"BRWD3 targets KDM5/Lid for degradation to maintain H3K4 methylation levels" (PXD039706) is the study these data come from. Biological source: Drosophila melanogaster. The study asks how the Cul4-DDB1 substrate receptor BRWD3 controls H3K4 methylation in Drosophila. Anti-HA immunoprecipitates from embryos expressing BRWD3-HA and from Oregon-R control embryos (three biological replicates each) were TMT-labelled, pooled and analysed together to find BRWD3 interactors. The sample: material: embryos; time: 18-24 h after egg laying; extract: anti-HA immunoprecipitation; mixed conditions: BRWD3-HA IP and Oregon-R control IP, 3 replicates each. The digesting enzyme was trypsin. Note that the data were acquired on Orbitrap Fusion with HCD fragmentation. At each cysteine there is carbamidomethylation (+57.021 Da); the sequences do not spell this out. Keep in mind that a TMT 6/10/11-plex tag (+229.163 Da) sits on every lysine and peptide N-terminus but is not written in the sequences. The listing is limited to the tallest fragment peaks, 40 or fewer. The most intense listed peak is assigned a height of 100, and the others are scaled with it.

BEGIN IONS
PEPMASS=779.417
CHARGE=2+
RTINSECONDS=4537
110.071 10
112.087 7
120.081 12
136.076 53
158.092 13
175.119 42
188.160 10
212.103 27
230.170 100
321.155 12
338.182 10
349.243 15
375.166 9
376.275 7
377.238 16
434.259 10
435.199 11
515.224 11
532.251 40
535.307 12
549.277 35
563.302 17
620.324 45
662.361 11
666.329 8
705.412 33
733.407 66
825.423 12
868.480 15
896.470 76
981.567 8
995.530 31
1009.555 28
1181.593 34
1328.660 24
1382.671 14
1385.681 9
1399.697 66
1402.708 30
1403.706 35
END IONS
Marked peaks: 175.119 is y1, 338.182 is y2, 549.277 is y4, 662.361 is y5, 825.423 is y6, 995.530 is y8, 1181.593 is y10, 377.238 is b1, 434.259 is b2, 563.302 is b3, 620.324 is b4, 733.407 is b5, 896.470 is b6, 1009.555 is b7, 158.092 is y1-NH3, 321.155 is y2-NH3, 435.199 is y3-NH3, 532.251 is y4-NH3, 349.243 is a1, 535.307 is a3, 705.412 is a5, 868.480 is a6, 212.103 is int PN, 375.166 is int PNY, 112.087 is immonium R-NH3, 120.081 is immonium F, 136.076 is immonium Y, 230.170 is intact tag
Best match: FGEGIYLPNYR
P(correct): 99%
Alternative assignments: none
Chemical formula: C71[13C]4H109N16[15N]O19 | Monoisotopic mass: 1556.8190 Da | Bond coverage: 9 of 10 | Organism: Drosophila melanogaster | Termini: one end was not made by the enzyme | Stretches of unproven order: P8-N9